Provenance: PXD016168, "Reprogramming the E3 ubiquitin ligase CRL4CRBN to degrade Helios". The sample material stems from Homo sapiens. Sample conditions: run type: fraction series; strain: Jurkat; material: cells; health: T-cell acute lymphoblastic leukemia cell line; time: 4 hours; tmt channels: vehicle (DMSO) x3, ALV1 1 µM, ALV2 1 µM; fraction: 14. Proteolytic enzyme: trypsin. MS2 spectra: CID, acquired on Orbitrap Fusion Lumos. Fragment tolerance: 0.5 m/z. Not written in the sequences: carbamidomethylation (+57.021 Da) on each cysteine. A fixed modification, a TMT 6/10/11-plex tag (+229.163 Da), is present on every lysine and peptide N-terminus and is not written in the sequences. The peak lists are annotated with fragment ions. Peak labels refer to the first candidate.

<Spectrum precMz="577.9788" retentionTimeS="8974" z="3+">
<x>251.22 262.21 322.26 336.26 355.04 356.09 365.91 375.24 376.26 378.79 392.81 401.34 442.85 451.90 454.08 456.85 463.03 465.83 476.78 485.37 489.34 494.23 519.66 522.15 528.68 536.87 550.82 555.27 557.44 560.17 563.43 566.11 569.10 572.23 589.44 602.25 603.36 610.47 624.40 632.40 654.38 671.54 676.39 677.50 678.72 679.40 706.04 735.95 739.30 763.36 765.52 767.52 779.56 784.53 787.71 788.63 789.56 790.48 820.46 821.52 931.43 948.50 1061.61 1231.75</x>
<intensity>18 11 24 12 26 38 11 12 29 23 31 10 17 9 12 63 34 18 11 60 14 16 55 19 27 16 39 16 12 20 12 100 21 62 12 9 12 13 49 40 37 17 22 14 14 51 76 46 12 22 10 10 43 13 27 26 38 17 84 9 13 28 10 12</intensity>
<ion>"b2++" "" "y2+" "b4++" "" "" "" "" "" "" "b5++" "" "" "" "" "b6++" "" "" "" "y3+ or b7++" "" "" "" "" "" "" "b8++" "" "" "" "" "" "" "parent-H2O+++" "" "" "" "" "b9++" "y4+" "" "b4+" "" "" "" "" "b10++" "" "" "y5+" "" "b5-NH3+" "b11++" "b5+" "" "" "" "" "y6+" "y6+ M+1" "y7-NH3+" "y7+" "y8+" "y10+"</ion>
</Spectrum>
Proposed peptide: RDAVLQGMFYFR
Confidence in the match: 99%
Mods: only the fixed ones; Chemical formula: C77[13C]4H123N20[15N]O19S; Theoretical neutral mass: 1730.9129 Da; Share of listed intensity explained: 44%; Cleavages seen: 9 of 11; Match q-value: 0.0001; Source protein: Glutamate--cysteine ligase catalytic subunit (GCLC, P48506); Neutral mass: 1730.915 Da; Stretches of unproven order: R1-D2, A3-V4